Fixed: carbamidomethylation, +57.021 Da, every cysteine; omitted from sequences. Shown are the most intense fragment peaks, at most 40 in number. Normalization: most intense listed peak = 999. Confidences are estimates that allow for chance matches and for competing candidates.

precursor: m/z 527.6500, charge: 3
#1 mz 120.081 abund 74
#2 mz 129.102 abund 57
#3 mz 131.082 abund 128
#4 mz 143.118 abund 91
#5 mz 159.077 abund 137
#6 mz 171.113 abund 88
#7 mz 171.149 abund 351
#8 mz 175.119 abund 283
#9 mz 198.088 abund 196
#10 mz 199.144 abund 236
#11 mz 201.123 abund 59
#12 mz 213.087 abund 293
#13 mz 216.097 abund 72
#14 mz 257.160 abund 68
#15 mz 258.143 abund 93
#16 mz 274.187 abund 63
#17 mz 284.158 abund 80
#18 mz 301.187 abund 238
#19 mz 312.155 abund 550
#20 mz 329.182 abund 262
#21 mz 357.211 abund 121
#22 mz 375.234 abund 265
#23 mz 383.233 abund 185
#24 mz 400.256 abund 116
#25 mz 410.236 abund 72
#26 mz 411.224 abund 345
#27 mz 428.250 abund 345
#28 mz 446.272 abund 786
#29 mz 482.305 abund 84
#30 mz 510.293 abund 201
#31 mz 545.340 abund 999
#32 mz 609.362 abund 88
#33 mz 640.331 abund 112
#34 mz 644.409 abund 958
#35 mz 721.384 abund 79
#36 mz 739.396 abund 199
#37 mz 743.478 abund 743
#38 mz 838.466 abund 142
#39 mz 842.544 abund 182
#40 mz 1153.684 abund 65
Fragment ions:
175.119 y1
274.187 y2
375.234 y3
446.272 y4
545.340 y5
644.409 y6
743.478 y7
842.544 y8
1153.684 y11
159.077 b2
216.097 b3
329.182 b4
428.250 b5
640.331 b7
739.396 b8
838.466 b9
257.160 y2-NH3
198.088 b3-H2O
410.236 b5-H2O
721.384 b8-H2O
131.082 a2
301.187 a4
400.256 a5
143.118 int(GL-CO)
171.113 int(GL)
171.149 int(VV-CO)
199.144 int(VV)
201.123 int(TV)
213.087 int(PD)
258.143 int(SGL)
312.155 int(VPD)
357.211 int(SGLV)
411.224 int(VPDV)
510.293 int(PDVVV)
609.362 int(PDVVVV)
Proposed peptide: ASGLVPDVVVVVATVR - 99%
PTMs: none
Chemical formula: C71H125N19O21
Theoretical neutral mass: 1579.9297 Da
Explained intensity: 95%
Bond coverage: 13 of 15

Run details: The analysed material came from Verticillium dahliae JR2. Experimental condition: strain: JR2; material: mycelium; medium: potato dextrose medium; time: 5 days growth; extract: GFP-Trap pull-down eluate. Cleavage enzyme: trypsin. These spectra were measured on Q Exactive HF. Processing: isotope clusters collapsed and converted to charge 1; other peaks left as measured.